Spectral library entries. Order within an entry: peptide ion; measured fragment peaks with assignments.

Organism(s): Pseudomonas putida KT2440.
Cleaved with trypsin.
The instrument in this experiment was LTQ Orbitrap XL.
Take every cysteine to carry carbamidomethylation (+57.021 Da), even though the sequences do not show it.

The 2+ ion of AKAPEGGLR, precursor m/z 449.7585
[67.864] 1, [70.066] 5 = immonium P, [72.081] 9, [84.081] 29 = immonium K-NH3, [129.102] 100,
[155.117] 8, [175.119] 4 = y1, [183.112] 1 = b2-NH3, [199.108] 3, [200.139] 37 = b2,
[228.134] 17 = GGL internal, [253.165] 9 = b3-H2O, [271.176] 18 = b3, [314.673] 15 = y6++, [350.190] 3 = y7++,
[402.244] 6 = y4, [414.243] 3 = y8++, [531.285] 1 = y5, [628.340] 72 = y6, [699.378] 46 = y7
Match confidence: confident, 99%

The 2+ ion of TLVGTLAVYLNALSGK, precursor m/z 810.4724
[187.144] 89 = a2, [215.138] 100 = b2, [240.134] 2, [254.150] 5, [291.166] 24 = y3,
[314.207] 5 = b3, [353.218] 2 = b4-H2O, [404.251] 5 = y4, [436.253] 2, [454.262] 9 = b5-H2O,
[475.283] 5 = y5, [549.340] 2, [567.352] 5 = b6-H2O, [589.328] 17 = y6, [638.389] 6 = b7-H2O,
[702.416] 16 = y7, [865.477] 53 = y8, [964.546] 43 = y9, [1035.584] 58 = y10, [1148.664] 19 = y11,
[1249.711] 5 = y12, [1306.737] 40 = y13, [1405.804] 10 = y14
Match confidence: confident, 99%